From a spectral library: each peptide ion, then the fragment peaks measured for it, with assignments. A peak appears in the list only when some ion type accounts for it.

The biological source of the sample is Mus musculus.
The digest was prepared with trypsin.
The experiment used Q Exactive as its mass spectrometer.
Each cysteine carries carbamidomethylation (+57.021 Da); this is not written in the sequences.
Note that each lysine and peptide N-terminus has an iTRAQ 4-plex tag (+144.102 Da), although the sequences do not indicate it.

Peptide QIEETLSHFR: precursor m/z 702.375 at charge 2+
110.072	33	H immonium
120.081	5	F immonium
145.109	44	tag ion
158.093	7	y1-NH3
175.119	42	y1
197.104	6	int(SH-CO)
225.099	15	int(SH)
245.173	28	a1
257.140	6	int(HF-CO)
273.168	100	b1
285.135	11	int(HF)
305.161	10	y2-NH3
322.188	16	y2
358.258	11	a2
372.167	7	int(SHF)
386.253	36	b2
442.220	22	y3-NH3
459.247	14	y3
487.301	5	a3
515.295	20	b3
529.253	14	y4-NH3
546.279	17	y4
642.337	5	y5-NH3
644.339	17	b4
659.363	14	y5
693.368	5	p-H2O²⁺
693.862	29	p-NH3²⁺
727.376	14	b5-H2O
743.387	5	y6-NH3
745.387	11	b5
760.412	38	y6
840.462	5	b6-H2O
858.472	6	b6
871.443	6	y7-H2O
872.435	5	y7-NH3
889.455	37	y7
927.493	11	b7-H2O
928.485	6	b7-NH3
945.503	7	b7
1000.487	10	y8-H2O
1001.477	7	y8-NH3
1018.497	50	y8
1113.574	4	y9-H2O
1114.561	7	y9-NH3
1131.581	69	y9
Certainty: 0.99

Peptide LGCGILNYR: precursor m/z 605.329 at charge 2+
112.087	6	R-NH3 immonium
136.076	21	Y immonium
145.108	65	tag ion
158.092	18	y1-NH3
175.119	100	y1
230.198	11	a1
258.193	15	b1
321.155	10	y2-NH3
338.183	7	y2
388.165	7	int(GCGI)
435.198	9	y3-NH3
447.250	6	a3
532.270	34	b4
565.310	9	y4
617.356	11	a5
645.352	19	b5
735.416	15	y6
758.438	7	b6
872.478	6	b7
895.446	9	y7
952.467	62	y8
Certainty: 0.99

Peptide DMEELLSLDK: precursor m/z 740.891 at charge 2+
145.109	54	tag ion
260.137	17	b1
291.215	100	y1
391.176	8	b2
406.242	10	y2
519.327	13	y3
520.219	18	b3
606.359	14	y4
649.263	32	b4
719.441	10	y5
732.376	11	p-NH3²⁺
762.351	14	b5
961.564	8	y7
Certainty: 0.99

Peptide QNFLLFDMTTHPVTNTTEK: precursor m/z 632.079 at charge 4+
110.071	32	H immonium
120.081	100	F immonium
145.109	46	tag ion
273.167	10	b1
291.215	69	y1
387.210	24	b2
402.247	31	y2-H2O
420.257	64	y2
506.285	21	a3
521.305	17	y3
534.279	58	b3
619.369	10	a4
647.364	51	b4
760.449	20	b5
837.446	11	y6
1022.544	9	b7
1033.565	31	y8
Certainty: 0.99

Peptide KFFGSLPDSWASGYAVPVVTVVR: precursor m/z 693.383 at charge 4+
120.081	13	F immonium
136.076	45	Y immonium
145.108	5	tag ion
159.092	34	W immonium
169.134	15	int(VP-CO)
175.119	14	y1
197.129	14	int(VP)
201.124	3	int(SL)
213.087	5	int(PD)
257.161	3	y2-NH3
282.108	4	int(PDS-H2O)
296.197	7	int(VPV)
300.119	10	int(PDS)
385.250	8	y7²⁺
397.244	4	int(PVVT)
419.247	3	b5-H2O²⁺
428.252	7	b5²⁺
474.303	7	y4
475.789	4	b6-H2O²⁺
484.794	14	b6²⁺
573.372	21	y5
590.835	21	b8²⁺
625.345	14	b9-H2O²⁺
634.351	28	b9²⁺
672.441	8	y6
718.385	7	b10-H2O²⁺
727.390	7	b10²⁺
753.904	7	b11-H2O²⁺
762.909	7	b11²⁺
769.494	100	y7
797.421	7	b12-H2O²⁺
825.931	9	b13-H2O²⁺
834.935	4	b13²⁺
837.487	8	b5-H2O
855.500	8	b5
868.562	12	y8
939.600	12	y9
950.572	11	b6-H2O
968.582	22	b6
1180.667	4	b8
1249.683	4	b9-H2O
1267.693	5	b9
Certainty: 0.99

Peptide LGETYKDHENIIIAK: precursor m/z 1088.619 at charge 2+
145.108	39	tag ion
228.134	5	int(NI)
230.198	10	a1
258.193	11	b1
267.109	7	int(HE)
291.215	100	y1
362.252	85	y2
381.151	10	int(HEN)
388.230	7	int(KD)
416.263	11	a3
444.257	30	b3
475.336	44	y3
494.236	12	int(HENI)
496.178	7	int(DHEN)
527.295	15	b4-H2O
545.305	16	b4
548.301	16	b7²⁺
551.297	5	int(YKD)
588.420	20	y4
616.829	14	b8²⁺
652.343	8	int(TYKD)
680.373	7	a5
681.351	22	b9²⁺
690.358	6	b5-H2O
708.368	11	b5
729.369	13	b10-H2O²⁺
738.373	97	b10²⁺
794.915	20	b11²⁺
815.548	5	y6
952.577	10	a6
980.568	20	b6
1081.647	8	y8
1095.592	62	b7
1204.653	7	a8
1232.652	8	b8
1361.691	7	b9
1475.738	17	b10
Certainty: 0.99